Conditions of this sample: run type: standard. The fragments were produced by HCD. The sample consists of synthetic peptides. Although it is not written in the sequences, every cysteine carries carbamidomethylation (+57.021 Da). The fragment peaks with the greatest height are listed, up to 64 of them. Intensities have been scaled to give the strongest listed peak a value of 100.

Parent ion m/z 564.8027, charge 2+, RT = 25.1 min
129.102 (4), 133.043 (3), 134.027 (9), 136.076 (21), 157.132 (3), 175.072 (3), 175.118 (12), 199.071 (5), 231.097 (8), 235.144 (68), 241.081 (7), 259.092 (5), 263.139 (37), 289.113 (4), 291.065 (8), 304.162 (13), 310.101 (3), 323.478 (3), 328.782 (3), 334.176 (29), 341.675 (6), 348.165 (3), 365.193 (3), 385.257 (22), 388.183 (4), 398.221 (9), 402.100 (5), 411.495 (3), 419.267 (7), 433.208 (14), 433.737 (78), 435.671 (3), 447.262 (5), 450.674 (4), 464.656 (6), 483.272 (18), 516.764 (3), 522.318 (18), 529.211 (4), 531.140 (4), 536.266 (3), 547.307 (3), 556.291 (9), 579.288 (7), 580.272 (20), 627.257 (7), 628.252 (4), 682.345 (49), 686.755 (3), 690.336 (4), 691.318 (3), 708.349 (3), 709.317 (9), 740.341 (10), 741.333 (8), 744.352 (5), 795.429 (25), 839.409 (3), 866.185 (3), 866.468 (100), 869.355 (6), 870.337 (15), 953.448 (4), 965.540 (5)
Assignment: YVAICHPLR
ID confidence: near certain
Elemental formula: C51H81N15O12S; Calculated mass: 1127.5910 Da; Mass error: -0.1 ppm; Bonds covered: 7 of 8; Observed mass: 1127.591 Da; Order taken from the database: P7-L8
Explained peaks: 133.043 (imm C(cam)), 136.076 (imm Y), 175.118 (y1), 235.144 (a2), 263.139 (b2), 334.176 (b3), 341.675 (y5++), 385.257 (y3), 398.221 (y6++), 419.267 (a4), 433.737 (y7++), 447.262 (b4), 483.272 (y8++), 522.318 (y4), 556.291 (precursor-NH3++), 682.345 (y5), 744.352 (b6), 795.429 (y6), 866.468 (y7), 965.540 (y8)